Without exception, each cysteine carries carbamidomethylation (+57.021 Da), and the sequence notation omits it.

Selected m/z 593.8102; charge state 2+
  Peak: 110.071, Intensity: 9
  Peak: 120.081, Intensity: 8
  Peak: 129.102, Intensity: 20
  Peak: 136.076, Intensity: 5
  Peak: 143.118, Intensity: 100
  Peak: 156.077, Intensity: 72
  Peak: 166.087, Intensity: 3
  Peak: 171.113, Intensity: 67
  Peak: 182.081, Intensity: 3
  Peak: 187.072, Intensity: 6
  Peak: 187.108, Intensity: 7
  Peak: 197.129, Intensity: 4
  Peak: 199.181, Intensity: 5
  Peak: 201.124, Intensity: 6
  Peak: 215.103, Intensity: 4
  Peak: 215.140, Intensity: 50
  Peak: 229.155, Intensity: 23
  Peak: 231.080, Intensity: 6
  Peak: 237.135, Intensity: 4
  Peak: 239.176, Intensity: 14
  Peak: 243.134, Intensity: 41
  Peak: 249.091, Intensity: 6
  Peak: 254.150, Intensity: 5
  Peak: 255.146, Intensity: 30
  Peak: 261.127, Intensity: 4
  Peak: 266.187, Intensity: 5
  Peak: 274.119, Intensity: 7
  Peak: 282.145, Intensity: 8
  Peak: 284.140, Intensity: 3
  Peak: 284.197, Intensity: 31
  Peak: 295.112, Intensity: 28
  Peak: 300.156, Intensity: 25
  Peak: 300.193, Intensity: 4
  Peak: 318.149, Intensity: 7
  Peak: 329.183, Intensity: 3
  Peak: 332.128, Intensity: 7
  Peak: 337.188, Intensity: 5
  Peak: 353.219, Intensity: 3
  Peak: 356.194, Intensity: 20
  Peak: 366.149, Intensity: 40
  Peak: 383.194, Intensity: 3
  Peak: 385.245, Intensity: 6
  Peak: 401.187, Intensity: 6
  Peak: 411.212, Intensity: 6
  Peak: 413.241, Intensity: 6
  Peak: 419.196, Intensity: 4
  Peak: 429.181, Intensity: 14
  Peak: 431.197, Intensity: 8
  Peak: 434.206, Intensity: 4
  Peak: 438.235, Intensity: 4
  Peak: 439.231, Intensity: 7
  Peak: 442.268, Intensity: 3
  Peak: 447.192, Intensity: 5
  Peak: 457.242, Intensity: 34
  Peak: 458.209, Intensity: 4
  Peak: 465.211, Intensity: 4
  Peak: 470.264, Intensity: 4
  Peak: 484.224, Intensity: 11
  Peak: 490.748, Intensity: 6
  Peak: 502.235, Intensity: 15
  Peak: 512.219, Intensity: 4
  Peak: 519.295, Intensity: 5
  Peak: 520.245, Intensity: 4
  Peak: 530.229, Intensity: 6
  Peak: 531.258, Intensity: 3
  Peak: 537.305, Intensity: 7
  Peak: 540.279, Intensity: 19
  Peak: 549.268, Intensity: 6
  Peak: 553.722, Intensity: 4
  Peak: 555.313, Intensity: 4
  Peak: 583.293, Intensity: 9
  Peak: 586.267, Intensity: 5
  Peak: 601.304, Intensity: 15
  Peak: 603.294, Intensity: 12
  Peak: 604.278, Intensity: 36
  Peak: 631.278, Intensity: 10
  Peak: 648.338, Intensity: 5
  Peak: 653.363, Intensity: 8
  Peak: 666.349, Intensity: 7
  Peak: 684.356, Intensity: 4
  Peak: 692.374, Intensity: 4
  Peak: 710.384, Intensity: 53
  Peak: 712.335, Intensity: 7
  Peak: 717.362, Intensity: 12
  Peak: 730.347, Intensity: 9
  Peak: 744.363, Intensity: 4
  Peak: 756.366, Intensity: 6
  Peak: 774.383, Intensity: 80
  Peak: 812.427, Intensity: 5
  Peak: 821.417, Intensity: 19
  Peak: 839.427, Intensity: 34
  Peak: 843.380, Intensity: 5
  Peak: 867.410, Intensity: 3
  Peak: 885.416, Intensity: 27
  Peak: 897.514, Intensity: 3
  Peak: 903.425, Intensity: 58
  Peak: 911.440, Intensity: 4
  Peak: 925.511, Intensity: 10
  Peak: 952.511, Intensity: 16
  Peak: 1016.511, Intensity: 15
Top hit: GIIEGLM[Oxidation]TTVH
Estimated probability: 99%
Precursor mass error: -0.4 ppm | Bonds covered: 9 of 10 | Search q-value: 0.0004
What each peak is: 110.071 = imm. H, 143.118 = a2, 156.077 = y1, 171.113 = b2, 187.072 = EG internal, 201.124 = TV internal, 215.140 = IE-CO internal, 231.080 = M[Oxidation]T-H2O internal, 237.135 = y2-H2O, 243.134 = IE internal, 249.091 = M[Oxidation]T internal, 255.146 = y2, 261.127 = LM[Oxidation] internal, 266.187 = b3-H2O, 282.145 = IEG-H2O internal, 284.197 = b3, 300.156 = IEG internal, 318.149 = GLM[Oxidation] internal, 356.194 = y3, 385.245 = a4, 413.241 = b4, 419.196 = GLM[Oxidation]T internal, 439.231 = y4-H2O, 442.268 = a5, 447.192 = EGLM[Oxidation] internal, 457.242 = y4, 470.264 = b5, 540.279 = y5-CH4SO, 586.267 = y5-H2O, 604.278 = y5, 653.363 = y6-CH4SO, 710.384 = y7-CH4SO, 717.362 = y6, 756.366 = y7-H2O, 774.383 = y7, 839.427 = y8-CH4SO, 885.416 = y8-H2O, 903.425 = y8, 952.511 = y9-CH4SO, 1016.511 = y9

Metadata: Sample origin: Caenorhabditis elegans. Sample details: strain: syp-4::ha(ie29); gfp::cosa-1(meIs8); genotype: HA-tagged SYP-4, GFP-tagged COSA-1; material: meiotic nuclei from germline; time: young adult (48 hours after L1); medium: peptone-enriched nematode growth medium with E. coli OP50; treatment: bait: anti-HA antibody (SYP-4::HA); extract: anti-HA immunoprecipitation, in-gel digestion. Digestion: chymotrypsin.